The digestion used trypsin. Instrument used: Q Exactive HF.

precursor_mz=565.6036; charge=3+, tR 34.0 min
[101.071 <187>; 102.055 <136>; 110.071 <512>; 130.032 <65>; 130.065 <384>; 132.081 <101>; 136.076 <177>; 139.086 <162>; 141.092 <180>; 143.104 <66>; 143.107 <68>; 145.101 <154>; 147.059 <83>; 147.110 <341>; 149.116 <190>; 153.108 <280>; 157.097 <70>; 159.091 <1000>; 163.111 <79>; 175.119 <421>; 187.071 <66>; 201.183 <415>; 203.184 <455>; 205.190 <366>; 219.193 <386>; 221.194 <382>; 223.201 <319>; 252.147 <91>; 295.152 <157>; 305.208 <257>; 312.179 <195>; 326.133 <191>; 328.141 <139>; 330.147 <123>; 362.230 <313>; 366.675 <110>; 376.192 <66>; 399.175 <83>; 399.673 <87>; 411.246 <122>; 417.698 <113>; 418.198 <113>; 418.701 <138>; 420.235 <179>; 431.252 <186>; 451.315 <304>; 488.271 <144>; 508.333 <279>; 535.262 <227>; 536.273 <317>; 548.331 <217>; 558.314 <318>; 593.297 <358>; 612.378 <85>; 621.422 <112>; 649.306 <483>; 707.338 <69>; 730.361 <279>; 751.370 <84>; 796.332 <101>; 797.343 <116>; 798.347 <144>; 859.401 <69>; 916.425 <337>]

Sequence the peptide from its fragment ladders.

The neutral mass calculated from the precursor m/z 565.6036 and charge 3+ is 1693.789 Da.

The y series goes from the C-terminus, and its starting value is water plus a proton (19.018):
y1 175.119: +156.101 = R
y2 312.179: +137.060 = H
y3 411.246: +99.067 = V
y4 558.314: +147.068 = F
y6 730.361: +172.047 = a gap that fits D + G (order open)
y7 859.401: +129.040 = E
y8 916.425: +57.024 = G
Going from the last y ion to the whole peptide (MH+): 778.37 = a gap (residues unknown)

We read the b series from the N-terminus, starting from a proton (1.007):
b1 362.230: +361.223 = G with the terminal +304.21
b? 536.273: +174.043 = a gap (residues unknown)
b? 593.297: +57.024 = G

The complement of y 916.425 lies 186.08 from b 593.297: W

Together the steps give (itraq8)-G(174.043 Da)GWGE(172.047 Da)FVHR, with each open stretch written as its mass.

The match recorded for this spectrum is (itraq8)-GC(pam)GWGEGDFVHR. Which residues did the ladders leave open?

The gap of 174.043 is C(pam), calculated 174.046.
The gap of 172.047 is GD, calculated 172.048.
Its calculated mass is 1693.794 Da, and the precursor gives 1693.789.

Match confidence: 0.90
Assignments:
mz,ion
102.055,imm E
110.071,imm H
159.091,imm W
175.119,y1
295.152,y2-NH3
312.179,y2
362.230,b1
411.246,y3
536.273,b2
558.314,y4
593.297,b3
730.361,y6
859.401,y7
916.425,y8